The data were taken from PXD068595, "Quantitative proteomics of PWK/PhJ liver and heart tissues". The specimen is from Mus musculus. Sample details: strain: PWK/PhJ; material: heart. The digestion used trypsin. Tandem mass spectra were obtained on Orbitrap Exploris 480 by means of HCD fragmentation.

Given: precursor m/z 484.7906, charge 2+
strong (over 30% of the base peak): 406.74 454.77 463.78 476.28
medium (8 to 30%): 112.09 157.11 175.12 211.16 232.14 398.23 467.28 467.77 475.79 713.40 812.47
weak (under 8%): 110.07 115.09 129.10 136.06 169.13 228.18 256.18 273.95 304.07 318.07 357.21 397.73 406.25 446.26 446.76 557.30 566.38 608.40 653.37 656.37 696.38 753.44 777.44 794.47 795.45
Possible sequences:
1) RVPVREGR: 99%
Molecular formula: C40H73N17O11; Matched intensity: 65%; Precursor neutral mass: 967.567 Da; Order not shown by the fragments: P3-R5
Fragment assignments:
- imm. R-NH3, 112.09
- y1-H2O, 157.11
- y1, 175.12
- a2, 228.18
- y2, 232.14
- b2, 256.18
- y6 2+, 357.21
- b7 2+, 397.73
- y7-NH3 2+, 398.23
- y7 2+, 406.74
- parent-H2O 2+, 475.79
- parent-NH3 2+, 476.28
- b5, 608.40
- y6-NH3, 696.38
- y6, 713.40
- b7-NH3, 777.44
- b7, 794.47
- y7-NH3, 795.45
- y7, 812.47